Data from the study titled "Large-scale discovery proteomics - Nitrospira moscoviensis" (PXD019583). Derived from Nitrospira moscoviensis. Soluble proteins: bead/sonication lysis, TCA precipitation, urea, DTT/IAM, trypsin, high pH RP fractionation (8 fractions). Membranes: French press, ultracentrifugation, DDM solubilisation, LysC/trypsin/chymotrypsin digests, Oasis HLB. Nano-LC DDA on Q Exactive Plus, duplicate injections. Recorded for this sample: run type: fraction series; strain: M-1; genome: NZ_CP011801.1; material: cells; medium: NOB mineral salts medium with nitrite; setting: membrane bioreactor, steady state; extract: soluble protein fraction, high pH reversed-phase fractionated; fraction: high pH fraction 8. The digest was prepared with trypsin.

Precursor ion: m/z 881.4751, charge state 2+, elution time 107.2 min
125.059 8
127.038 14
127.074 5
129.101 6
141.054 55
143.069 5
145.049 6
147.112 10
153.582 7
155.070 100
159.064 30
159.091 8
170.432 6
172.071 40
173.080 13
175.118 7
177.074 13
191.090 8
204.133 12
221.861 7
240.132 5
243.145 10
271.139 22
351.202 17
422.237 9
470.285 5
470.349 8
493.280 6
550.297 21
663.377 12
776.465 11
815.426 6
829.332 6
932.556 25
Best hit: GNVLDM(ox)AIGVIIGAAFGK
How sure: 0.99
Modifications: oxidation on M6
Elemental formula: C79H132N20O23S
Precursor error: -7.9 ppm
Explained intensity: 38%
Bond coverage: 11 of 17
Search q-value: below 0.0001
Protein: Large-conductance mechanosensitive channel (mscL, A0A0K2G702)
Position in protein: 12-29
Organism: Nitrospira moscoviensis
Ion assignments: [(147.112, "y(1)"), (204.133, "y(2)"), (351.202, "y(3)"), (422.237, "y(4)"), (493.280, "y(5)"), (550.297, "y(6)"), (663.377, "y(7)"), (776.465, "y(8)"), (932.556, "y(10)"), (172.071, "b(2)"), (271.139, "b(3)"), (129.101, "y(1)-H2O"), (243.145, "a(3)")]